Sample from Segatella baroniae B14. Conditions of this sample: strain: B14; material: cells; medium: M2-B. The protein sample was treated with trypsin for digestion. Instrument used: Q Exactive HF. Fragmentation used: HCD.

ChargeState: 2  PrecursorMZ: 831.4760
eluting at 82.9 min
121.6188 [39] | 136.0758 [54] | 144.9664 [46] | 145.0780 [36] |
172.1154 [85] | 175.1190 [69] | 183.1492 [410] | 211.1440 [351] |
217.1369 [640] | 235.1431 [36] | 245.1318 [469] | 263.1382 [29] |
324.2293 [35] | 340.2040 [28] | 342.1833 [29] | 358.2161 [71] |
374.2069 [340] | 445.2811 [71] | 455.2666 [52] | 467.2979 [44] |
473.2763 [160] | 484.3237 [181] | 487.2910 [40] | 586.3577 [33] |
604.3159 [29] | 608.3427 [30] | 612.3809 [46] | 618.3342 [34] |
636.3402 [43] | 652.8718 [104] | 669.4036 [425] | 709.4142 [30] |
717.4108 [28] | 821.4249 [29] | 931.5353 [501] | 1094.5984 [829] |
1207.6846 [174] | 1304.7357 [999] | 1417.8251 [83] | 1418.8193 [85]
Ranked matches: {"MILPIYVYGQPVLR": "99%"}
Mass error: -0.0 ppm; Explained intensity: 93%; Bond coverage: 9 of 13; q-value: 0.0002; From protein: Peptide deformylase (def, D8DUP0); Protein's organism: Segatella baroniae; Precursor neutral mass: 1660.937 Da; Stretches of unproven order: M1-I2, V7-Y8, P11-L13
Matched peaks:
* 175.1190 = y1
* 484.3237 = y4
* 612.3809 = y5
* 669.4036 = y6
* 931.5353 = y8
* 1094.5984 = y9
* 1207.6846 = y10
* 1304.7357 = y11
* 652.8718 = y11^2
* 1417.8251 = y12
* 709.4142 = y12^2
* 245.1318 = b2
* 358.2161 = b3
* 455.2666 = b4
* 467.2979 = y4-NH3
* 340.2040 = b3-H2O
* 217.1369 = a2
* 183.1492 = LP-CO internal
* 211.1440 = LP internal
* 235.1431 = YV-CO internal
* 263.1382 = YV internal
* 324.2293 = ILP internal
* 374.2069 = PIY internal
* 473.2763 = PIYV internal
* 487.2910 = LPIY internal
* 636.3402 = PIYVY internal
* 136.0758 = imm. Y
* 1418.8193 = y12 13C